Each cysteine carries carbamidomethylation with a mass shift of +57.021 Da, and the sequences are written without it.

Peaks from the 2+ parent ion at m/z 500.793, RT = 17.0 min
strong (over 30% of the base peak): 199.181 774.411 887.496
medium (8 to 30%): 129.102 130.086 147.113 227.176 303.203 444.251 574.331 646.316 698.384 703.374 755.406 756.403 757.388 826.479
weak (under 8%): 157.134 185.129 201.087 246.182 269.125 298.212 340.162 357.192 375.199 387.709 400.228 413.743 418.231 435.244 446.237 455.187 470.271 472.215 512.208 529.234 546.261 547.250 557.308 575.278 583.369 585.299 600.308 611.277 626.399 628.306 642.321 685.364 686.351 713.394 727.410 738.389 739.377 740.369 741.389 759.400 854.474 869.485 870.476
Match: LLAERDGVK
Conf.: 0.99
Modifications: none
Formula: C43H77N13O14
Matched intensity: 83%
Cleavages seen: 8 of 8
Precursor neutral mass: 999.571 Da
Order taken from the database: none
Peak labels: 129.102 (y1-H2O), 130.086 (y1-NH3), 147.113 (y1), 157.134 (internal LA-CO), 185.129 (internal LA), 199.181 (a2), 201.087 (internal AE), 227.176 (b2), 246.182 (y2), 298.212 (b3), 303.203 (y3), 357.192 (internal AER), 387.709 (y7++), 418.231 (y4), 435.244 (y8-H2O++), 444.251 (y8++), 470.271 (internal LAER), 472.215 (internal AERD), 557.308 (y5-NH3), 574.331 (y5), 685.364 (y6-H2O), 686.351 (y6-NH3), 698.384 (b6), 703.374 (y6), 727.410 (a7), 755.406 (b7), 756.403 (y7-H2O), 757.388 (y7-NH3), 774.411 (y7), 826.479 (a8), 854.474 (b8), 869.485 (y8-H2O), 870.476 (y8-NH3), 887.496 (y8)

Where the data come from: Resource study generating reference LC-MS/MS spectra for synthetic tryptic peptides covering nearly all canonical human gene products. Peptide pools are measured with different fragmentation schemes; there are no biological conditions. Sample details: run type: standard. The spectra were recorded with HCD fragmentation. The sample consists of synthetic peptides.